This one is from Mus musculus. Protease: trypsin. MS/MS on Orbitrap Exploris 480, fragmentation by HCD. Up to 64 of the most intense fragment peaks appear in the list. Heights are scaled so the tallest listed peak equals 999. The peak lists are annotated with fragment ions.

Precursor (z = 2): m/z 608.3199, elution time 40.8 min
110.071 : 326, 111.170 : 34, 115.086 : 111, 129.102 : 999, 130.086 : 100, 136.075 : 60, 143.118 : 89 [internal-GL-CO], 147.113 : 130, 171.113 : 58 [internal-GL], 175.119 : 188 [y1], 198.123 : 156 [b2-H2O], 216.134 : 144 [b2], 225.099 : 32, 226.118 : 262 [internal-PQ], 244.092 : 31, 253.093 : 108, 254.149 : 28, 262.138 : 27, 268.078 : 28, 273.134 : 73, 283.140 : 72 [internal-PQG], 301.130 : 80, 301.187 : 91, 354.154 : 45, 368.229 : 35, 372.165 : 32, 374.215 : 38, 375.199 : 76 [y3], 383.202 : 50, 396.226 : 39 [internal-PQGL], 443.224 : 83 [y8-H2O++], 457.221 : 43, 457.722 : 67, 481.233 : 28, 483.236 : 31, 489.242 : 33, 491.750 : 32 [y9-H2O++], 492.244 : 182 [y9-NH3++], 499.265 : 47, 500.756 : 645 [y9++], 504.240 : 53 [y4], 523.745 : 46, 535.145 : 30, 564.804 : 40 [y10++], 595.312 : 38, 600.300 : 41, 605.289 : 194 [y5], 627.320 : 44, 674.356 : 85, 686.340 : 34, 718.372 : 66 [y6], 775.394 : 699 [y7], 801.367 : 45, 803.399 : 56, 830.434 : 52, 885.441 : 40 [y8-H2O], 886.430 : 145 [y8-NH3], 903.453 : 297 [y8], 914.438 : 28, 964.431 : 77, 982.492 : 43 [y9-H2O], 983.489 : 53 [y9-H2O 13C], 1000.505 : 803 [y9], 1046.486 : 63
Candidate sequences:
1. SKPQGLTEAER	99%
Modified residues: none
Formula: C50H86N16O19
Monoisotopic mass: 1214.6255 Da
Precursor mass error: -0.2 ppm
Bonds covered: 9 of 10
Protein: Nuclear factor NF-kappa-B p100 subunit (Nfkb2, Q9WTK5)
Residues: 161-171
Organism: Mus musculus
Observed mass: 1214.625 Da